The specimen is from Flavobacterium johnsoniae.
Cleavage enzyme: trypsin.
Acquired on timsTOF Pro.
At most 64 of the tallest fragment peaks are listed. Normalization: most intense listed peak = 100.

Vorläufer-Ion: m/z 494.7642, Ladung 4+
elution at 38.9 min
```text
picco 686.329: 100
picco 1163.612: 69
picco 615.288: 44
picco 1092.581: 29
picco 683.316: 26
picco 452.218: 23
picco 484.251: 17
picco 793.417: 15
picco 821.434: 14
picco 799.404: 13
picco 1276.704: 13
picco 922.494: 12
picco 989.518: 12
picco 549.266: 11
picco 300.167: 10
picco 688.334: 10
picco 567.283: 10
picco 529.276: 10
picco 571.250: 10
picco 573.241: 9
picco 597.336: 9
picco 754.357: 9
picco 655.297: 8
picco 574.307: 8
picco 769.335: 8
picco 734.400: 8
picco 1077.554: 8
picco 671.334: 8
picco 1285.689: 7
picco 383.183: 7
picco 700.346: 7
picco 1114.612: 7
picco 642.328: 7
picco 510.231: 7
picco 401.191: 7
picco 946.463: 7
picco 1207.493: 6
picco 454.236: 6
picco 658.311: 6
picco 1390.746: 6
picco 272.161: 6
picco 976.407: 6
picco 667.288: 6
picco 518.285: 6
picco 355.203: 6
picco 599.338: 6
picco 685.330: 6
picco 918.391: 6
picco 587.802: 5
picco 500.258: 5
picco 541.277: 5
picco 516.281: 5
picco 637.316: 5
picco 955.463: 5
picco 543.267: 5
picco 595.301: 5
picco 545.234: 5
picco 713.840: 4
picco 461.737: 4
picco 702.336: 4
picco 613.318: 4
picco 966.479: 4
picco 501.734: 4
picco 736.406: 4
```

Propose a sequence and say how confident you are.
{"LWATNNIAGLTSHLEHAK": "99%"}

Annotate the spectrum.
1163.61  y11
1092.58  y10
683.32  b6-17
484.25  y4
821.43  y7
1276.70  y12
300.17  b2
597.34  y5
734.40  y6
700.35  b6
454.24  b4-18
1390.75  y13
272.16  GLT internal
518.29  y9^2+
355.20  y3
461.74  y8^2+

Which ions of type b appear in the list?
b2 and b6.

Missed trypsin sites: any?
The peptide contains none.

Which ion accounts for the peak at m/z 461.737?
m/z 461.737 is assigned as y8^2+, that is, the last 8 residues (TSHLEHAK), charge 2+.